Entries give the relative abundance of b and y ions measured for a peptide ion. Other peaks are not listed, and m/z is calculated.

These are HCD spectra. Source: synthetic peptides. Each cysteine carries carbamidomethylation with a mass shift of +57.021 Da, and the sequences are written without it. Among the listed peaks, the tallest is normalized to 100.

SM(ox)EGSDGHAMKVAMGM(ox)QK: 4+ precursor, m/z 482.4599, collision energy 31
• 681.306,100 [y6]
• 479.228,72 [y4]
• 610.269,72 [y5]
• 235.075,47 [b2]
• 521.907,32 [y15+++]
• 780.374,29 [y7]
• 147.113,28 [y1]
• 435.547,21 [y12+++]
• 782.357,21 [y15++]
• 520.258,19 [y9++]
• 555.777,17 [y10++]
• 624.307,16 [y11++]
• 710.331,14 [y13++]
• 275.171,13 [y2]
• 753.847,12 [y14++]
• 652.817,11 [y12++]
• 564.922,10 [y16+++]
• 473.890,10 [y13+++]
• 390.691,5 [y7++]
• 364.117,5 [b3]
• 454.738,5 [y8++]
• 422.207,5 [y3]
• 908.469,4 [y8]
• 502.900,4 [y14+++]
• 305.638,4 [y5++]
• 416.540,4 [y11+++]

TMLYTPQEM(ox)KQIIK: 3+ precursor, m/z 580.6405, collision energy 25
• 754.413,100 [y12++]
• 697.871,42 [y11++]
• 233.095,25 [b2]
• 565.816,25 [y9++]
• 616.339,19 [y10++]
• 346.180,6 [b3]
• 819.933,5 [y13++]
• 1130.624,4 [y9]
• 147.113,3 [y1]
• 260.197,2 [y2]
• 509.243,1 [b4]
• 517.289,1 [y8++]
• 373.281,1 [y3]
• 501.340,1 [y4]

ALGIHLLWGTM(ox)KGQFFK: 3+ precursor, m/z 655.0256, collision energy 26
• 889.974,100 [y15++]
• 804.921,67 [y13++]
• 147.113,51 [y1]
• 242.150,39 [b3]
• 185.128,30 [b2]
• 736.392,28 [y12++]
• 492.293,24 [b5]
• 679.850,20 [y11++]
• 626.330,20 [y5]
• 294.181,17 [y2]
• 623.308,15 [y10++]
• 835.448,14 [b15++]
• 451.234,14 [y7++]
• 605.377,12 [b6]
• 718.461,11 [b7]
• 754.425,10 [y6]
• 355.234,10 [b4]
• 530.268,10 [y9++]
• 1358.693,8 [y11]
• 904.540,8 [b8]
• 1245.609,6 [y10]